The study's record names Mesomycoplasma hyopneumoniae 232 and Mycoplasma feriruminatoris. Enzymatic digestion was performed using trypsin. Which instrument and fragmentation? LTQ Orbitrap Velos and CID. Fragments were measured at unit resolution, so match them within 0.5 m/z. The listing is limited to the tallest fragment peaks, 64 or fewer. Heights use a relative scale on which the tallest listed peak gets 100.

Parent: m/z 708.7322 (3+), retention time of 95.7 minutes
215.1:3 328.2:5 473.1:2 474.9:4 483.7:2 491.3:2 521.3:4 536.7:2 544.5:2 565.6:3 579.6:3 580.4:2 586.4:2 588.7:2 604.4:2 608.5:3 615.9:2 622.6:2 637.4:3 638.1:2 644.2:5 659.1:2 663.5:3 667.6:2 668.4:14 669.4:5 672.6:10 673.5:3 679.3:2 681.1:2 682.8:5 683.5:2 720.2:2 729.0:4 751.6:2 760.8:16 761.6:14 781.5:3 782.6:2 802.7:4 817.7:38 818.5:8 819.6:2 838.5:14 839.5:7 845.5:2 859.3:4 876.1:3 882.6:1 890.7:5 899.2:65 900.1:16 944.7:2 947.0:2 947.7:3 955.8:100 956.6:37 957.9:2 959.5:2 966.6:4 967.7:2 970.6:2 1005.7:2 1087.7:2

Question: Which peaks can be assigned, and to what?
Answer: y4 at 521.3, y5 at 668.4, y6 at 781.5, y7 at 838.5, y8 at 966.6, y13²⁺ at 760.8, y14²⁺ at 817.7, y15²⁺ at 899.2, y16²⁺ at 955.8, b2 at 215.1, b3 at 328.2, b4 at 491.3, b5 at 604.4, b9²⁺ at 544.5, b11²⁺ at 644.2, b12²⁺ at 672.6, b13²⁺ at 729.0, b14²⁺ at 802.7, y5 M+1 at 669.4, y6 M+1 at 782.6, y8 M+1 at 967.7

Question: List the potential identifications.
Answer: TLLYLRPETAQGIFINFK [confident]

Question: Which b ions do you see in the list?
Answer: b2, b3, b4, b5, b9, b11, b12, b13 and b14.

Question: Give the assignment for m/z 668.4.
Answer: m/z 668.4 is identified as y5, representing the last 5 residues (FINFK), charge 1+.

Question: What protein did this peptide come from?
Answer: glycine--tRNA ligase (glyS, Q601Z0, Mesomycoplasma hyopneumoniae), residues 161 to 178.

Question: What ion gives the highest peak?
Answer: The peak at m/z 955.8 is the ion y16²⁺, which here means the last 16 residues (LYLRPETAQGIFINFK), charge 2+.